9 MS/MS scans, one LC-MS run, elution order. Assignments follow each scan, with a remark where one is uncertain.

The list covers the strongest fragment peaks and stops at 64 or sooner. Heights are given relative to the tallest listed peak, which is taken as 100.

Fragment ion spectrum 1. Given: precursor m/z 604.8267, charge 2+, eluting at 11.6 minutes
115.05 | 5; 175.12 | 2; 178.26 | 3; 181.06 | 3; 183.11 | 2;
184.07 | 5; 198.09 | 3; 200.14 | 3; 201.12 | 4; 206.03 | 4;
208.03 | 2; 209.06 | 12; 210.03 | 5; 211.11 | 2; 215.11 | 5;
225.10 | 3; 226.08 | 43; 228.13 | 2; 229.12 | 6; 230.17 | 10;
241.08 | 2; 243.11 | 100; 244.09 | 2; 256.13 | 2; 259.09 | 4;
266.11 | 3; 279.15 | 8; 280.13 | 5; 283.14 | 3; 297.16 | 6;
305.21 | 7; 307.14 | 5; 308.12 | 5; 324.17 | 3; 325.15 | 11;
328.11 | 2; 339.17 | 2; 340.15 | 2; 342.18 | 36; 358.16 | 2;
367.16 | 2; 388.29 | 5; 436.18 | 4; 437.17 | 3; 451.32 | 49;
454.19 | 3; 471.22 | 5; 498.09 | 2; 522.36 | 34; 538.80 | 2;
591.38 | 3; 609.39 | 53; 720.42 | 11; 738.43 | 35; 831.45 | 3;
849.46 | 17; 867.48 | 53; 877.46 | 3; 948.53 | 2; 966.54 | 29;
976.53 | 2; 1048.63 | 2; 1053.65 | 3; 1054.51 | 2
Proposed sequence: NQVEESAK[+304.2071]
Confidence in the match: 99%
Elemental formula: C44[13C]7H86N12[15N]2O19 | Calculated monoisotopic mass: 1207.6369 Da | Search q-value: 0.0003 | Protein: Sarcolemmal membrane-associated protein (Slmap, Q3URD3) | Species: Mus musculus
Peak annotations: y1 +K[+304.2071] (451.32), y2 +A (522.36), y3 +S (609.39), y4 +E (738.43), y5 +E (867.48), y6 +V (966.54), b2 +NQ (243.11), b3 +V (342.18), b4 +E (471.22), y3-H2O (591.38), y4-H2O (720.42), y5-H2O (849.46), y6-H2O (948.53), y7-H2O²⁺ (538.80), b2-H2O (225.10), b2-NH3 (226.08), b3-H2O (324.17), b3-NH3 (325.15), b4-NH3 (454.19), a2 (215.11), int(QV-CO) (200.14), int(VE-CO) (201.12), int(VE-H2O) (211.11), int(QV) (228.13), int(VE) (229.12), int(EE-H2O) (241.08), int(EE) (259.09), int(VEE-H2O) (340.15), int(VEE) (358.16), whole tag (305.21)

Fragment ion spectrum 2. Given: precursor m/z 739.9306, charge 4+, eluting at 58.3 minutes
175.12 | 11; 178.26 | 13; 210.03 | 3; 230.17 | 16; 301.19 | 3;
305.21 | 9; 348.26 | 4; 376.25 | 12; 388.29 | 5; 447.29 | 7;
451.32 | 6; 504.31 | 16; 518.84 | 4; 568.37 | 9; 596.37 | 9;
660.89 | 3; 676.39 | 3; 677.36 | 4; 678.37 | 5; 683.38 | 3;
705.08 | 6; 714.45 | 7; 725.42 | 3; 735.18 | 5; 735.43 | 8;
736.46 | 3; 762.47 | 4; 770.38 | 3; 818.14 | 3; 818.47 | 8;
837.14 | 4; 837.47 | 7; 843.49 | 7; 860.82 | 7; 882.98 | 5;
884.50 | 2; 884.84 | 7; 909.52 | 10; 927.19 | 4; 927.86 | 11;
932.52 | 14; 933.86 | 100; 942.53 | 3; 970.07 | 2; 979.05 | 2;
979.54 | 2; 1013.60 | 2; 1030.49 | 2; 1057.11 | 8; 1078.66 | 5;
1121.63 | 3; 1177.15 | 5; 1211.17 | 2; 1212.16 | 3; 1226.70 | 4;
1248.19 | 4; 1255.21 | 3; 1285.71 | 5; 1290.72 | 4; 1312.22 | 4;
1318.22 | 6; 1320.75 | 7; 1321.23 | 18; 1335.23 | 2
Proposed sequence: [+304.2071]-AAGPLESSGK[+304.2071]EEITQLK[+304.2071]ER via the M+1 peak
Confidence in the match: 99%
Elemental formula: C110[13C]21H222N28[15N]6O41 | Calculated monoisotopic mass: 2954.6858 Da | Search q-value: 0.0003 | Protein: Ribosome-binding protein 1 (Rrbp1, Q99PL5) | Species: Mus musculus
Peak annotations: y1 +R (175.12), y3 +K[+304.2071]E (736.46), y6 +TQL (1078.66), y7²⁺ +I (596.37), y8²⁺ +E (660.89), y9²⁺ +E (725.42), y11²⁺ +GK[+304.2071] (970.07), y12²⁺ +S (1013.60), y13²⁺ +S (1057.11), y13³⁺ (705.08), y14²⁺ +E (1121.63), y16²⁺ +PL (1226.70), y16³⁺ (818.14), y17²⁺ +G (1255.21), y17³⁺ (837.14), y18²⁺ +A (1290.72), y18³⁺ (860.82), b1 +[+304.2071]-A (376.25), b2 +A (447.29), b3 +G (504.31), b5 +PL (714.45), b6 +E (843.49), b11²⁺ (818.47), b12²⁺ +E (882.98), b17³⁺ (884.84), b18³⁺ +E (927.86), a1 (348.26), p-H2O⁴⁺ (735.18), p-NH3⁴⁺ (735.43), whole tag (305.21), y17³⁺ M+1 (837.47)

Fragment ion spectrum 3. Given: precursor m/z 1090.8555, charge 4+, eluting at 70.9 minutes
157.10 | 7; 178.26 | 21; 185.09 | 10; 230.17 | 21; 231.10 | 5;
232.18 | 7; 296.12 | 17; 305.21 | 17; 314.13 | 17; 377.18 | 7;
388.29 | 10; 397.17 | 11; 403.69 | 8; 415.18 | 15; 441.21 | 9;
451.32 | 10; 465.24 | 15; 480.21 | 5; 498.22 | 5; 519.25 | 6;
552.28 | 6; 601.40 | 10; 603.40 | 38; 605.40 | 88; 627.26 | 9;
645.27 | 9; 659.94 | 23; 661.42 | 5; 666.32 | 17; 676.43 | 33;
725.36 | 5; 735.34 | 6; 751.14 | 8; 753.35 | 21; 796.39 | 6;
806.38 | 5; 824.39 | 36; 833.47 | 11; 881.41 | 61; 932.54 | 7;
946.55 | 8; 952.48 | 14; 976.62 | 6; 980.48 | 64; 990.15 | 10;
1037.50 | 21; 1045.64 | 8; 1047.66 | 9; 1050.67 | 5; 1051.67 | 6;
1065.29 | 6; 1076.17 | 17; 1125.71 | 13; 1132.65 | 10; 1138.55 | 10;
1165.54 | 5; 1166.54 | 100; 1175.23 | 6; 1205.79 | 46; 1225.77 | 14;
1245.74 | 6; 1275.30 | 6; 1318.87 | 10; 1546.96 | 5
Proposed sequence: [+304.2071]-C[+57.0215]SNSAGVGEPSETTEVTVVGDK[+304.2071]LDIPK[+304.2071]APGK[+304.2071] via the M+1 peak
Confidence in the match: 99%
Elemental formula: C164[13C]28H320N40[15N]8O62S | Calculated monoisotopic mass: 4358.3786 Da | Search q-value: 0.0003 | Protein: Myomesin-1 (Myom1, Q62234) | Species: Mus musculus
Peak annotations: y1 +K[+304.2071] (451.32), y3 +PG (605.40), y4 +A (676.43), y6 +PK[+304.2071] (1205.79), y6²⁺ (603.40), y7 +I (1318.87), y7²⁺ (659.94), y10²⁺ +K[+304.2071]LD (990.15), y11²⁺ +D (1047.66), y12²⁺ +G (1076.17), y13²⁺ +V (1125.71), y14²⁺ +V (1175.23), y15²⁺ +T (1225.77), y16²⁺ +V (1275.30), y22³⁺ (1065.29), b1 +[+304.2071]-C[+57.0215] (465.24), b2 +S (552.28), b3 +N (666.32), b4 +S (753.35), b5 +A (824.39), b6 +G (881.41), b7 +V (980.48), b8 +G (1037.50), b9 +E (1166.54), b4-H2O (735.34), b5-H2O (806.38), a4 (725.36), a5 (796.39), a7 (952.48), a9 (1138.55), int(GV) (157.10), int(PS) (185.09), int(ET) (231.10), int(EPS-H2O) (296.12), int(EPS) (314.13), int(PSET) (415.18), int(PK[+304.2071]A) (601.40), int(PSETTE) (645.27), int(DK[+304.2071]L) (661.42), whole tag (305.21)

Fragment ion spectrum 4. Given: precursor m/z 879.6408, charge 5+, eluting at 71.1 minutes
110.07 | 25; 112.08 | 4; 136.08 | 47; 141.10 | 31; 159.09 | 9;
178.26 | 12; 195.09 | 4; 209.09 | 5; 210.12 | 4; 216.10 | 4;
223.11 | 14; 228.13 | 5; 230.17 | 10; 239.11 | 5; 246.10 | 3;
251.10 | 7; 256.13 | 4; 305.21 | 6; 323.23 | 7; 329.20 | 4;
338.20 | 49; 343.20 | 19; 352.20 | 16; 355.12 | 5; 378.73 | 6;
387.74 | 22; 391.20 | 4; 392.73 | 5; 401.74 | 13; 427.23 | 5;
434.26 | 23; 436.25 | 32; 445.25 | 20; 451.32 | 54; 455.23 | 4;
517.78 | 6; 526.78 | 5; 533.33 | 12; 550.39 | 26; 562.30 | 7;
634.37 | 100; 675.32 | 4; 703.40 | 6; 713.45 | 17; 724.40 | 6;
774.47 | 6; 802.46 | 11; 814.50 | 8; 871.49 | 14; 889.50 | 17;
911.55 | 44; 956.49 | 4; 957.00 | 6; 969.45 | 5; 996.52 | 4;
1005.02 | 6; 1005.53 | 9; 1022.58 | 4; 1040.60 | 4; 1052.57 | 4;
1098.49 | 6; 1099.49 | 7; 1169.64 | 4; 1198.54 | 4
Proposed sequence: [+304.2071]-EVM[+15.9949]SVSYASTNLEWLHGC[+57.0215]PPPYHTFEEPTYVK[+304.2071] via the M+1 peak
Confidence in the match: 75%
Also possible: [+304.2071]-EVMSVSYASTNLEW[+15.9949]LHGC[+57.0215]PPPYHTFEEPTYVK[+304.2071] via the M+1 peak 5%; none of these 20%
Same sequence; the site is what is uncertain.
Peak annotations under the best match: y1 +K[+304.2071] (451.32), y2 +V (550.39), y3 +Y (713.45), y4 +T (814.50), y5 +P (911.55), y6 +E (1040.60), y7 +E (1169.64), y13²⁺ (956.49), y14²⁺ +P (1005.02), b1 +[+304.2071]-E (434.26), b2 +V (533.33), y6-H2O (1022.58), b4-CH4SO (703.40), b5-CH4SO (802.46), b6-CH4SO (889.50), b7-CH4SO (1052.57), int(HGC[+57.0215]) (355.12), int(PPPY) (455.23), imm. H (110.07), imm. Y (136.08), imm. W (159.09), whole tag (305.21), y13²⁺ M+1 (957.00), y14²⁺ M+1 (1005.53)

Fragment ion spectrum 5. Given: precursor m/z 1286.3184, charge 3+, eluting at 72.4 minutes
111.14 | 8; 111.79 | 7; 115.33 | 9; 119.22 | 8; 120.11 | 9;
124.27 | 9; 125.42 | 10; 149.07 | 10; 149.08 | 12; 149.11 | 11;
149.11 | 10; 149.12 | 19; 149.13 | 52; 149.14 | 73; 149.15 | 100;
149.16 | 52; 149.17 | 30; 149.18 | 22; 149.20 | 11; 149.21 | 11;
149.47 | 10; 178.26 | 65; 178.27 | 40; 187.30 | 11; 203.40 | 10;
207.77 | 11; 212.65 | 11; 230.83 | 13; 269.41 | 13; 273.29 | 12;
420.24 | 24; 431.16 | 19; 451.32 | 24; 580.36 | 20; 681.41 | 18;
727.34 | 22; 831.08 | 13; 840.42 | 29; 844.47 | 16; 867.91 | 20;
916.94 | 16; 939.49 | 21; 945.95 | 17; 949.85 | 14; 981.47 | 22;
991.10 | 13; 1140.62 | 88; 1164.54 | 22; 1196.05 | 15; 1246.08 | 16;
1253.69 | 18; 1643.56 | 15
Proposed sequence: [+304.2071]-DC[+57.0215]FIVYQGHHGDVGAPM[+15.9949]ADVILPGAAYTEK[+304.2071] via the M+1 peak
Confidence in the match: 70%
Also possible: [+304.2071]-DC[+57.0215]FIVYQ[+0.9840]GHHGDVGAPM[+15.9949]ADVILPGAAYTEK[+304.2071] 10%; [+304.2071]-DC[+57.0215]FIVYQGHHGDVGAP[+15.9949]MADVILPGAAYTEK[+304.2071] via the M+1 peak 5%
Protein: NADH-ubiquinone oxidoreductase 75 kDa subunit, mitochondrial (Ndufs1, Q91VD9) | Species: Mus musculus
Peak annotations under the best match: y1 +K[+304.2071] (451.32), y2 +E (580.36), y3 +T (681.41), y4 +Y (844.47), y8 (1140.62), b1 +[+304.2071]-D (420.24), b3 +C[+57.0215]F (727.34), b4 +I (840.42), b5 +V (939.49), b13²⁺ (916.94), b19²⁺ (1196.05), int(PM[+15.9949]AD) (431.16)

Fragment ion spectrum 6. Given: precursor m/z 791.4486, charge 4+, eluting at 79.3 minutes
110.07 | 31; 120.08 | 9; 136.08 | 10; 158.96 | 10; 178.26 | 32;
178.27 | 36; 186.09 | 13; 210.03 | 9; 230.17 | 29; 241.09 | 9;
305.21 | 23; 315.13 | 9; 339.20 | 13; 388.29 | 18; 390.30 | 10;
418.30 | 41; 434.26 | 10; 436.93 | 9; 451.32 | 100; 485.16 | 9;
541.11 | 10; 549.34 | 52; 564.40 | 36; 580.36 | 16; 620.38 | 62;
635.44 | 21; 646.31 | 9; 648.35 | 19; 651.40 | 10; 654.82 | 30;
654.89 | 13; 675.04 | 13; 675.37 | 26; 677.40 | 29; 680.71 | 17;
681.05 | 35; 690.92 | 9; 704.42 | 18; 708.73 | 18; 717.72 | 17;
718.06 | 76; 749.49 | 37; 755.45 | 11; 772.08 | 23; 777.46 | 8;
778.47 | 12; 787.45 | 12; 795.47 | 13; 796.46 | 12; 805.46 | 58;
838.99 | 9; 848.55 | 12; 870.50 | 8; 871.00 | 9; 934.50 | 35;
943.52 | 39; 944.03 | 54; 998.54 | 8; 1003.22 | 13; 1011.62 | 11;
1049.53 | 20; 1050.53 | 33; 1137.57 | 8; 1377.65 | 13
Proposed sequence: [+304.2071]-EVDVEK[+304.2071]VTTFEHQYVNAIK[+304.2071] via the M+1 peak
Confidence in the match: 98%
Elemental formula: C125[13C]21H232N28[15N]6O42 | Calculated monoisotopic mass: 3160.7590 Da | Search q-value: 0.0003 | Protein: Guanine nucleotide-binding protein subunit alpha-11 (Gna11, P21278) | Species: Mus musculus
Peak annotations: y1 +K[+304.2071] (451.32), y2 +I (564.40), y3 +A (635.44), y4 +N (749.49), y5 +V (848.55), y6 +Y (1011.62), b1 +[+304.2071]-E (434.26), b3 +VD (648.35), b6²⁺ +VEK[+304.2071] (654.89), b7²⁺ +V (704.42), b11²⁺ (943.52), b12³⁺ +H (675.04), b13³⁺ +Q (717.72), b14³⁺ +Y (772.08), imm. H (110.07), imm. F (120.08), imm. Y (136.08), whole tag (305.21), b12³⁺ M+1 (675.37), b13³⁺ M+1 (718.06), b11²⁺ M+1 (944.03)

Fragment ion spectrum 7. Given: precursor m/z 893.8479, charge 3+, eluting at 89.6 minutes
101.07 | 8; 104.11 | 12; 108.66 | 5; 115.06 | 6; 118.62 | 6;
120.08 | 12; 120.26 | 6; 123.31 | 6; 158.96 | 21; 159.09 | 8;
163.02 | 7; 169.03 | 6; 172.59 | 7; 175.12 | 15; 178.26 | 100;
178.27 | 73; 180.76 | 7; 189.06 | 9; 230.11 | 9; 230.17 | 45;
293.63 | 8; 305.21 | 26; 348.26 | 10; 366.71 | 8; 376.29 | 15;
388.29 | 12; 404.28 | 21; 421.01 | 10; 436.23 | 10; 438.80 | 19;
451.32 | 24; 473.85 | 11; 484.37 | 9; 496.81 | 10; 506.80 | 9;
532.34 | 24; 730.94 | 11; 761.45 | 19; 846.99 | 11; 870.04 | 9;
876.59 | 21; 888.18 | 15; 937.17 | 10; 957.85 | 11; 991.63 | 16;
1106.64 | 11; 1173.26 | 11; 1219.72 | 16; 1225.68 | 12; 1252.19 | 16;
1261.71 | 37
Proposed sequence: [+304.2071]-VQTQLN[+0.9840]TEQLIDDVVAK[+304.2071]R
Confidence in the match: 50%
Also possible: [+304.2071]-VQTQLNTEQLIDDVVAK[+304.2071]R via the M+1 peak 35%; none of these 15%
Either deamidation, or the instrument picked a heavier isotope.
Protein: UAP56-interacting factor (Fyttd1, Q91Z49) | Species: Mus musculus
Peak annotations under the best match: y1 +R (175.12), y5 (876.59), y5²⁺ (438.80), y6 +D (991.63), y7 +D (1106.64), y8 +I (1219.72), y10²⁺ +QL (730.94), b1 +[+304.2071]-V (404.28), b2 +Q (532.34), b4 +TQ (761.45), a1 (376.29), p-NH3³⁺ (888.18), imm. Q (101.07), whole tag (305.21)

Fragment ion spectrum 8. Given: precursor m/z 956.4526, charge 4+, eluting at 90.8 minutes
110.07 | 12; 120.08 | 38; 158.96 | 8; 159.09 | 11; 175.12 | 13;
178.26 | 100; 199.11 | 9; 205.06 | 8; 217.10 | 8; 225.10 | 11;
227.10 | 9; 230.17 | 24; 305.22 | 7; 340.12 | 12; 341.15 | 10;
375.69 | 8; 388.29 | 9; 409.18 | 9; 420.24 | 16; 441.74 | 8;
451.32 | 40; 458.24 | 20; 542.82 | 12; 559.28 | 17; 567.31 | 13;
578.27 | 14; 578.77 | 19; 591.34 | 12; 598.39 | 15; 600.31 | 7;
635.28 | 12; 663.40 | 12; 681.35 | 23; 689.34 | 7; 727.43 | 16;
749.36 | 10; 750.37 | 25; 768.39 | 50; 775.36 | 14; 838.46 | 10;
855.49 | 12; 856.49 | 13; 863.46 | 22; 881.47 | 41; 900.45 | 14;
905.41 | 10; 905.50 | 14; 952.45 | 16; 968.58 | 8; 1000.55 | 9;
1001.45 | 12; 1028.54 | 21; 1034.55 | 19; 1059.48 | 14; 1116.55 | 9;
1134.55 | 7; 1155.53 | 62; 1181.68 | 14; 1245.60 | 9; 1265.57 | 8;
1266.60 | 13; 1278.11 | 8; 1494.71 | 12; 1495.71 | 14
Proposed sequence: [+304.2071]-DFNSIFSEM[+15.9949]GAWTLPSHSPELPGPESETPGER via the M+1 peak
Confidence in the match: 60%
Also possible: [+304.2071]-DFNSIFSEMGAW[+15.9949]TLPSHSPELPGPESETPGER via the M+1 peak 15%; [+304.2071]-DFNSIFSEMGAWTLPSH[+15.9949]SPELPGPESETPGER via the M+1 peak 5%; [+304.2071]-DFNSIFSEMGAWTLP[+15.9949]SHSPELPGPESETPGER via the M+1 peak 5%
Same sequence; the site is what is uncertain.
Protein: HCLS1-associated protein X-1 (Hax1, O35387) | Species: Mus musculus
Peak annotations under the best match: y1 +R (175.12), y4 +PGE (458.24), y5 +T (559.28), y7 +SE (775.36), y9 +PE (1001.45), y11 +PG (1155.53), y11²⁺ (578.27), y14 +PEL (1494.71), b1 +[+304.2071]-D (420.24), b2 +F (567.31), b3 +N (681.35), b4 +S (768.39), b5 +I (881.47), b6 +F (1028.54), b4-H2O (750.37), b5-H2O (863.46), a6 (1000.55), int(TP) (199.11), int(M[+15.9949]G) (205.06), int(SH) (225.10), int(PE) (227.10), int(PSHS) (409.18), int(PSHSPE) (635.28), imm. H (110.07), imm. F (120.08), imm. W (159.09), whole tag (305.22), y11²⁺ M+1 (578.77), y14 M+1 (1495.71)

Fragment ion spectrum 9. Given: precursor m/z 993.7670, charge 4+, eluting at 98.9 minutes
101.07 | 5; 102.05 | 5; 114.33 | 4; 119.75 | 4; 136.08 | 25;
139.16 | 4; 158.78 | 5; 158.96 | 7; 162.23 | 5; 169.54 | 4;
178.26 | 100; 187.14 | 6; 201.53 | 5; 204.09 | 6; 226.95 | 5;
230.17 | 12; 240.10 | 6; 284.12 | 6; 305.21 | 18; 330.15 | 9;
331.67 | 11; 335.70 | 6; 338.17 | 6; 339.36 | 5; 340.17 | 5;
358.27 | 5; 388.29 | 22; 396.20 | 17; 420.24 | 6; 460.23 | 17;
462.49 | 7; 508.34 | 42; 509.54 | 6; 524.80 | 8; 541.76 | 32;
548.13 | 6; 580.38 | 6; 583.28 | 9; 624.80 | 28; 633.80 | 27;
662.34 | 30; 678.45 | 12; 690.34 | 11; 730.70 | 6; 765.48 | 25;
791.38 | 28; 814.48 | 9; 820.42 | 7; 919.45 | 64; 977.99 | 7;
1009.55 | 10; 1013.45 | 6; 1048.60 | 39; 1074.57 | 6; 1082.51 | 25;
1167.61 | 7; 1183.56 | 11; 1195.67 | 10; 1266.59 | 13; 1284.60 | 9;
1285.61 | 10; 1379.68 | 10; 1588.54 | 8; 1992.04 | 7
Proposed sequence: [+304.2071]-DNQEQYTTIQIANMMEEK[+304.2071]FPADSGLGK[+304.2071] via the M+1 peak
Confidence in the match: 90%
Also possible: [+304.2071]-DNQEQYTTIQIAN[+0.9840]MMEEK[+304.2071]FPADSGLGK[+304.2071] 10%
Either deamidation, or the instrument picked a heavier isotope.
Elemental formula: C154[13C]21H279N37[15N]6O56S2 | Calculated monoisotopic mass: 3970.0274 Da | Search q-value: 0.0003
Peak annotations under the best match: y2 +GK[+304.2071] (508.34), y4 +GL (678.45), y5 +S (765.48), y8 +PAD (1048.60), y8²⁺ (524.80), y9 +F (1195.67), y10²⁺ +K[+304.2071] (814.48), y14²⁺ (1074.57), b1 +[+304.2071]-D (420.24), b3 +NQ (662.34), b4 +E (791.38), b5 +Q (919.45), b6 +Y (1082.51), b7 +T (1183.56), b8 +T (1284.60), b8-H2O (1266.59), b9-H2O (1379.68), int(PAD) (284.12), int(K[+304.2071]F) (580.38), imm. Q (101.07), imm. E (102.05), imm. Y (136.08), whole tag (305.21), b8 M+1 (1285.61)

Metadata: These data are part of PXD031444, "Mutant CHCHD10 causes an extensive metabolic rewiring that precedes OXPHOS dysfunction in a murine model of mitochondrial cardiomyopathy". Sample origin: Mus musculus. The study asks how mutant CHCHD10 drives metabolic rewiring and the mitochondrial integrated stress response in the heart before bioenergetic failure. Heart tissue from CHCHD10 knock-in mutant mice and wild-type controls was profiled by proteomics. Sample conditions: material: heart. Protein cleavage by trypsin. Spectra were recorded on Orbitrap Fusion Lumos using HCD fragmentation.